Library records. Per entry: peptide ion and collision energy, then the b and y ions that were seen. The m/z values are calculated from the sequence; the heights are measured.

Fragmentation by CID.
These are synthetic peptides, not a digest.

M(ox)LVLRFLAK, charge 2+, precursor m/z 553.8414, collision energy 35
218.150, 30 (y2) / 261.127, 30 (b2) / 360.195, 50 (b3) / 423.782, 10 (y7 2+) / 478.302, 10 (y4) / 480.789, 10 (b8 2+) / 629.380, 10 (b5) / 634.404, 20 (y5) / 747.488, 80 (y6) / 776.449, 20 (b6) /
846.556, 60 (y7) / 889.533, 80 (b7) / 960.570, 100 (b8)

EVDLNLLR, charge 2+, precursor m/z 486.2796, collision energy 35
175.119, 33 (y1) / 229.118, 11 (b2) / 258.169, 7 (y4 2+) / 288.203, 86 (y2) / 314.711, 2 (y5 2+) / 344.145, 2 (b3) / 372.224, 19 (y6 2+) / 401.287, 63 (y3) / 421.758, 1 (y7 2+) / 457.229, 4 (b4) /
515.330, 100 (y4) / 571.272, 1 (b5) / 628.414, 12 (y5) / 684.356, 2 (b6) / 743.441, 38 (y6) / 797.440, 2 (b7)

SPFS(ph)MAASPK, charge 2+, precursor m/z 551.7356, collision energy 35
185.092, 11 (b2) / 237.140, 2 (y5 2+) / 244.166, 45 (y2) / 302.660, 2 (y6 2+) / 331.198, 69 (y3) / 332.160, 37 (b3) / 402.235, 32 (y4) / 459.693, 53 (y8 2+) / 473.272, 39 (y5) / 499.159, 20 (b4) /
508.220, 100 (y9 2+) / 604.312, 26 (y6) / 630.199, 8 (b5) / 701.236, 20 (b6) / 771.311, 30 (y7) / 772.274, 28 (b7) / 859.306, 16 (b8) / 918.379, 28 (y8) / 956.358, 22 (b9)

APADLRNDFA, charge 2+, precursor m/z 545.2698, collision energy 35
169.097, 4 (b2) / 237.123, 6 (y2) / 240.134, 3 (b3) / 355.161, 10 (b4) / 369.698, 2 (b7 2+) / 427.212, 38 (b8 2+) / 461.225, 3 (y8 2+) / 466.193, 3 (y4) / 468.245, 5 (b5) / 500.746, 65 (b9 2+) /
509.751, 100 (y9 2+) / 622.294, 11 (y5) / 624.346, 5 (b6) / 735.378, 18 (y6) / 738.389, 4 (b7) / 850.405, 18 (y7) / 853.416, 16 (b8) / 921.442, 24 (y8) / 1000.485, 2 (b9) / 1018.495, 2 (y9)

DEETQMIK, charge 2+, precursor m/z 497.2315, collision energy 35
147.113, 16 (y1) / 245.077, 16 (b2) / 260.197, 21 (y2) / 374.119, 26 (b3) / 375.197, 11 (y6 2+) / 391.237, 11 (y3) / 439.718, 89 (y7 2+) / 475.167, 100 (b4) / 603.226, 16 (b5) / 620.344, 32 (y5) /
734.266, 16 (b6) / 749.386, 47 (y6) / 847.350, 32 (b7)